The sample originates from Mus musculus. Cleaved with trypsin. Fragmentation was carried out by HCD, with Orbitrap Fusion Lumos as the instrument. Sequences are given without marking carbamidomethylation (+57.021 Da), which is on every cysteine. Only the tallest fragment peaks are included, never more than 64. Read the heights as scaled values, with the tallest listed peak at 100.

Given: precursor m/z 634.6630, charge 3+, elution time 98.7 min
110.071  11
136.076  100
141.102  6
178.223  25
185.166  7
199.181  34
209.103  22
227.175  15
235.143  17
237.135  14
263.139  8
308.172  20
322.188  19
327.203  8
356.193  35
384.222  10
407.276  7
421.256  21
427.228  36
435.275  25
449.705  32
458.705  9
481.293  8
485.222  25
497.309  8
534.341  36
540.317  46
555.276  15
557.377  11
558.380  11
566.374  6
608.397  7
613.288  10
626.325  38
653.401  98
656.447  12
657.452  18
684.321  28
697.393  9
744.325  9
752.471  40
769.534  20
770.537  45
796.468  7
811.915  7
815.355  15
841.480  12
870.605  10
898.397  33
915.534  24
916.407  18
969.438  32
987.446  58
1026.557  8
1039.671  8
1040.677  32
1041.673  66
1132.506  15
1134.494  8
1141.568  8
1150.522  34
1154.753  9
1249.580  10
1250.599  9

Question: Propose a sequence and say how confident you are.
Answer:
1. APSAEVEMTAYVILAHVT | 99%

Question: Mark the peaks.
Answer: 136.076 immonium Y, 653.401 y6+, 987.446 b10+, 540.317 y5+, 752.471 y7+, 427.228 y4+, 356.193 y3+, 199.181 int. IL-CO, 1150.522 b11+, 898.397 b9-H2O+, 969.438 b10-H2O+, 684.321 b7+, 435.275 int. ILAH, 915.534 y8+, 209.103 int. AH, 421.256 int. LAHV, 308.172 int. AHV, 322.188 int. LAH, 916.407 b9+, 235.143 int. YV-CO, 1132.506 b11-H2O+, 227.175 int. IL, 555.276 b6+, 815.355 b8+, 237.135 int. HV, 110.071 immonium H, 613.288 int. PSAEVE, 1249.580 b12+, 263.139 int. YV, 327.203 y6++, 141.102 a2+

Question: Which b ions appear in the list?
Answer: b6, b7, b8, b9, b10, b11 and b12.

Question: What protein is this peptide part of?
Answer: Alpha-2-macroglobulin (A2M, Q7SIH1, Bos taurus), residues 1238 to 1255.

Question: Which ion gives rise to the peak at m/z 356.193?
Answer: m/z 356.193: y3+, the last 3 residues (HVT), charge 1+.